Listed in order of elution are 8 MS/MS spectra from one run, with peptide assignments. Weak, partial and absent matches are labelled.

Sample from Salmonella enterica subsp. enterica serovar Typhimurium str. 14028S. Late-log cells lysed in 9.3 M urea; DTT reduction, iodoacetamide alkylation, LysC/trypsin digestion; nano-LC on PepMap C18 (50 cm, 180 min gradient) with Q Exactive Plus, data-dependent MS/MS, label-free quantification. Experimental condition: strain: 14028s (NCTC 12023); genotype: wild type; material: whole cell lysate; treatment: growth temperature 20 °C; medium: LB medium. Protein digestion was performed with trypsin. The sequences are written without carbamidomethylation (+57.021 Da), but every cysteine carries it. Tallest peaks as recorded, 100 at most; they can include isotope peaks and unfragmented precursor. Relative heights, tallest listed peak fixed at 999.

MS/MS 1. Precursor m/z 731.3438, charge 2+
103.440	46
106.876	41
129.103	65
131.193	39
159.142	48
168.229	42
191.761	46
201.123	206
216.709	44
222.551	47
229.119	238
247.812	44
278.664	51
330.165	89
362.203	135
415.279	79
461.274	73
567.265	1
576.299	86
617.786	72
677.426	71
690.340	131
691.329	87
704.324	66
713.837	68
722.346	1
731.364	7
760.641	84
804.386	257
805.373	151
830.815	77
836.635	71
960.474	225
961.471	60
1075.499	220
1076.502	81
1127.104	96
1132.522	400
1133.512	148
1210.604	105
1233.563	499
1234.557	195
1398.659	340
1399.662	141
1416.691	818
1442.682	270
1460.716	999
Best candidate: VETGN[Deamidated]GVNNDVNTK (prob. 99%)
Bonds covered: 9 of 13
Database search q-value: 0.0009
Measured neutral mass: 1460.673 Da
Annotated peaks: y1-H2O = 129.103, a2 = 201.123, b2 = 229.119, b3 = 330.165, y3 = 362.203, y4 = 461.274, y5 = 576.299, y6 = 690.340, prec-H2O++ = 722.346, y7 = 804.386, y9 = 960.474, y9 iso1 = 961.471, y10 = 1075.499, y10 iso1 = 1076.502, y11 = 1132.522, y12 = 1233.563, y12 iso1 = 1234.557

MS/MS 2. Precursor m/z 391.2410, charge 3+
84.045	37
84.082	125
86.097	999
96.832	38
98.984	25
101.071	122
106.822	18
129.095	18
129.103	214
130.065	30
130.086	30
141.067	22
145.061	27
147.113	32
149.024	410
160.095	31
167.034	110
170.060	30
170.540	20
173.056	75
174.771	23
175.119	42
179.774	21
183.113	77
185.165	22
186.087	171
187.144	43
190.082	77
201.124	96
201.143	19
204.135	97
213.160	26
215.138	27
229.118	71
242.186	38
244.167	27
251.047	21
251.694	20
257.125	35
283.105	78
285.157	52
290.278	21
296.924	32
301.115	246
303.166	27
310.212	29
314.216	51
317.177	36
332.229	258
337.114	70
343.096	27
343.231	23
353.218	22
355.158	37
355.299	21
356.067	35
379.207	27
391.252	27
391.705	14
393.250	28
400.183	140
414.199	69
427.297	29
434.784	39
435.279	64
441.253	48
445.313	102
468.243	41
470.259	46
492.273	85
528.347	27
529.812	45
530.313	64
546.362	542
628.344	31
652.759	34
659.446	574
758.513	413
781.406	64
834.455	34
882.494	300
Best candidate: IN[Deamidated]GQVITIKGK (prob. 99%)
Bonds covered: 9 of 10
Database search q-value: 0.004
Measured neutral mass: 1170.701 Da
Annotated peaks: Imm-Q-NH3 = 84.045, Imm-K-NH3 = 84.082, Imm-L/I = 86.097, Imm-Q = 101.071, y1-H2O = 129.103, y1-NH3 = 130.086, int N[Deamidated]G-CO = 145.061, y1 = 147.113, int N[Deamidated]G = 173.056, int VI-CO = 185.165, int GQ = 186.087, int IT-CO = 187.144, a2 = 201.124, y2 = 204.135, int VI = 213.160, int IT = 215.138, b2 = 229.118, int IK = 242.186, int GQV = 285.157, int N[Deamidated]GQ = 301.115, y3-H2O = 314.216, y3 = 332.229, int TIK = 343.231, int N[Deamidated]GQV = 400.183, b4 = 414.199, y8-H2O++ = 434.784, y8-NH3++ = 435.279, y4 = 445.313, y5-H2O = 528.347, y10++ = 529.812, y5 = 546.362, y6 = 659.446, y7 = 758.513

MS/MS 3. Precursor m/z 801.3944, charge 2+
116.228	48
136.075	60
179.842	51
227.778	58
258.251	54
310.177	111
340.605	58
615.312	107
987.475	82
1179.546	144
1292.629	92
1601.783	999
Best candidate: TLREN[Deamidated]GTYNEIYK (prob. 80%)
Measured neutral mass: 1600.774 Da
Annotated peaks: Imm-Y = 136.075, y2 = 310.177, b5 = 615.312, y8 = 987.475, b10 = 1179.546, b11 = 1292.629, prec = 1601.783

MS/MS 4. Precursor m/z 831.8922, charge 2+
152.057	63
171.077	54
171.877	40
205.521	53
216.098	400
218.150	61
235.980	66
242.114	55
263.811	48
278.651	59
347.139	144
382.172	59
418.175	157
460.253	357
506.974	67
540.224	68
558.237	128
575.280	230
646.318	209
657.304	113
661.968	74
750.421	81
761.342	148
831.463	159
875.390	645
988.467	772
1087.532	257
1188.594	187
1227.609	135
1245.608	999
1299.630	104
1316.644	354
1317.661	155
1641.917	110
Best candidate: SGAMAGTVLNDAN[Deamidated]NQAK (prob. 95%)
Bonds covered: 12 of 16
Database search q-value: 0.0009
Measured neutral mass: 1661.770 Da
Annotated peaks: b3 = 216.098, y2 = 218.150, b4 = 347.139, b5 = 418.175, y4 = 460.253, b7-H2O = 558.237, y5 = 575.280, y6 = 646.318, b8-H2O = 657.304, y7 = 761.342, y8 = 875.390, y9 = 988.467, y10 = 1087.532, y11 = 1188.594, y12-H2O = 1227.609, y12 = 1245.608, y13-NH3 = 1299.630, y13 = 1316.644

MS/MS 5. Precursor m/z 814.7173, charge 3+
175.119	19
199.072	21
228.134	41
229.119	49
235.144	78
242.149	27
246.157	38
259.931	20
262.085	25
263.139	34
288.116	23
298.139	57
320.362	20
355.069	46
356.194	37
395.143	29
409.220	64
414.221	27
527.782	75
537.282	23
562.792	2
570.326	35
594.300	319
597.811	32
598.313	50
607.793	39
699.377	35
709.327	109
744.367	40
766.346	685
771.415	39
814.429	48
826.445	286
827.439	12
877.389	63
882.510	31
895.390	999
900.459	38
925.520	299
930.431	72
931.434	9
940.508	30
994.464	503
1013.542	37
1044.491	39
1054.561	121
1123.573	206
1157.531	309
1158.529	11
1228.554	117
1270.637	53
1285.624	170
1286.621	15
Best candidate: [Carbamyl]-ALQGEKGVVECAYVEGDGQYAR (prob. 85%)
Bonds covered: 16 of 21
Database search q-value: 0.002
Measured neutral mass: 2441.130 Da
Annotated peaks: y1 = 175.119, b2 = 228.134, int VE = 229.119, int YV-CO = 235.144, int LQ = 242.149, y2 = 246.157, int YV = 263.139, b3 = 356.194, y3 = 409.220, b10++ = 527.782, y4 = 537.282, y5 = 594.300, b11++ = 607.793, y6 = 709.327, y7 = 766.346, b8 = 826.445, y8-H2O = 877.389, y8 = 895.390, b9 = 925.520, y9 = 994.464, b10 = 1054.561, y10 = 1157.531, y10 iso1 = 1158.529, y11 = 1228.554, b12 = 1285.624, b12 iso1 = 1286.621

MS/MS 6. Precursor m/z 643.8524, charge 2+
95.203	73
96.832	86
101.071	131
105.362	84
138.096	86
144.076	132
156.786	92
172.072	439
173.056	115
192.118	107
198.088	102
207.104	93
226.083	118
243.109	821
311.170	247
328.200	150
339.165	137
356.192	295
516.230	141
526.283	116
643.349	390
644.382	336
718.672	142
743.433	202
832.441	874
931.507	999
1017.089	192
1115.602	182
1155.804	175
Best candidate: [Carbamyl]-QAIVAEVSEVAK (prob. 35%)
Measured neutral mass: 1285.690 Da
Annotated peaks: Imm-Q = 101.071, a1 = 144.076, b1 = 172.072, b2-NH3 = 226.083, b2 = 243.109, a3 = 328.200, b3-NH3 = 339.165, b3 = 356.192, y8 = 832.441, y9 = 931.507

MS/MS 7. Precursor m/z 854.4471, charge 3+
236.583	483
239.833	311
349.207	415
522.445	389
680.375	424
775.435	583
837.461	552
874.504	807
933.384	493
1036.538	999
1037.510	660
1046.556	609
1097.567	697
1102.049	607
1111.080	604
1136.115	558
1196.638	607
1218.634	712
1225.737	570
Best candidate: LDLQN[Deamidated]GRIDAVFGDTAVVTEWLK (prob. 80%)
Measured neutral mass: 2560.319 Da
Annotated peaks: y6 = 775.435, y7 = 874.504, y19++ = 1046.556, b10 = 1097.567, y20-NH3++ = 1102.049, b11 = 1196.638, y11 = 1218.634

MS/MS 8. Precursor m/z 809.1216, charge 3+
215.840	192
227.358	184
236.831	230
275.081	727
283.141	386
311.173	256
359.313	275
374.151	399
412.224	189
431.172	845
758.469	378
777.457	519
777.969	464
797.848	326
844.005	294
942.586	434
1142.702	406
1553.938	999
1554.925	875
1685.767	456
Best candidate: [Carbamyl]-ACVGIITNPVNTTVAIAAEVLKK (prob. 40%)
Measured neutral mass: 2424.343 Da
Annotated peaks: b2 = 275.081, b3 = 374.151, b4 = 431.172, y7 = 758.469, y15++ = 777.457, y9 = 942.586, y11 = 1142.702, y15 = 1553.938